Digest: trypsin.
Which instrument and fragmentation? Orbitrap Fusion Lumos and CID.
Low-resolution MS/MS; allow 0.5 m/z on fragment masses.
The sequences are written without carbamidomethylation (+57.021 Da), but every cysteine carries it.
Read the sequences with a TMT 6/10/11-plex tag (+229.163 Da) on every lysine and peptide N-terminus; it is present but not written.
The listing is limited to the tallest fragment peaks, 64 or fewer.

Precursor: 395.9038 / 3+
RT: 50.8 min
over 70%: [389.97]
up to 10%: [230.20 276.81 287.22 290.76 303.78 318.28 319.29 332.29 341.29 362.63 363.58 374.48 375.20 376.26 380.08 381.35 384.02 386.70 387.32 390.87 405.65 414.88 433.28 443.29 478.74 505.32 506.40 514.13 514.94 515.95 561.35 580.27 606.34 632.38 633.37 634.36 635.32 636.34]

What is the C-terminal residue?
K (lysine).

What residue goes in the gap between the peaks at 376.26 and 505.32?
It works out to 129.06, which fits glutamate (E) (residue mass 129.04).

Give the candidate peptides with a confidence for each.
AAAHTEK
How sure: 90%

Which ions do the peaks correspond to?
389.97 is prec-H2O^3, 290.76 is b4^2, 606.34 is y3, 505.32 is y2, 341.29 is b5^2, 376.26 is y1, 580.27 is b4, 303.78 is y3^2, 506.40 is y2+i

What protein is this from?
Glutaryl-CoA dehydrogenase, mitochondrial (Gcdh, A6IY64), residues 38 to 44.

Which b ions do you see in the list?
b4 and b5.

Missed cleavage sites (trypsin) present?
Missed sites: 0.